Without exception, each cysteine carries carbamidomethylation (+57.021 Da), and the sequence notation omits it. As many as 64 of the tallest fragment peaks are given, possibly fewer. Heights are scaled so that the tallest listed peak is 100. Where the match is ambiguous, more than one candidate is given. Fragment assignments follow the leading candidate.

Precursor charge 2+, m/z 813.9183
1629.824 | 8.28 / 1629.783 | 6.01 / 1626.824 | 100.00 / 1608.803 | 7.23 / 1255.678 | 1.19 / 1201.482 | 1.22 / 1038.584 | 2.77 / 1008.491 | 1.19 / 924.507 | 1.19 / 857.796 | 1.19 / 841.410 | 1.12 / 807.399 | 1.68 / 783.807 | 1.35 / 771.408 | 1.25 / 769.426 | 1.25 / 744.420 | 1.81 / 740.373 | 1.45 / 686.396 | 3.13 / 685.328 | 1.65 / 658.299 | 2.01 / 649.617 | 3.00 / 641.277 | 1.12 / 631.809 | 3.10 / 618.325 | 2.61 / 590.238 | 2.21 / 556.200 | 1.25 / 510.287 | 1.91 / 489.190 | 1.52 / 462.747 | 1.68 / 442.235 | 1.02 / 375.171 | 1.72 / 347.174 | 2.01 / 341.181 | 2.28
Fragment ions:
mz,ion
462.75,y8(2+)
489.19,b5
510.29,y9-H2O(2+)
590.24,b6
618.33,y11-NH3(2+)
685.33,b7-H2O
686.40,y6
769.43,y7-H2O
924.51,y8
Best candidate: SETGNTIHTGNVQLR
Reliability: highly likely, 90%
Modified residues: none
Molecular formula: C66H111N23O25
Calculated monoisotopic mass: 1625.8121 Da
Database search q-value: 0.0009
Protein: Uncharacterized protein (SAMN05444388_11161, A0A1M5TBR5)
Location: 1126-1140
Protein's organism: Flavobacterium johnsoniae
Precursor neutral mass: 1625.822 Da
Order not shown by the fragments: S1-N5, H8-T9, G10-R15

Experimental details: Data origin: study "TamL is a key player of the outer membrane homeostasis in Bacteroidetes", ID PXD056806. Organism: Flavobacterium johnsoniae. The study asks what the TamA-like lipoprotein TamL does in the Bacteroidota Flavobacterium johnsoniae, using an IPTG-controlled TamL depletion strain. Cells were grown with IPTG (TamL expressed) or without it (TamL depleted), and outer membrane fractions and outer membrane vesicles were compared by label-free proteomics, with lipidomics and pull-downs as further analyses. Sample conditions: medium: CYE medium. Proteolysis was carried out with trypsin. Data acquired on timsTOF Pro.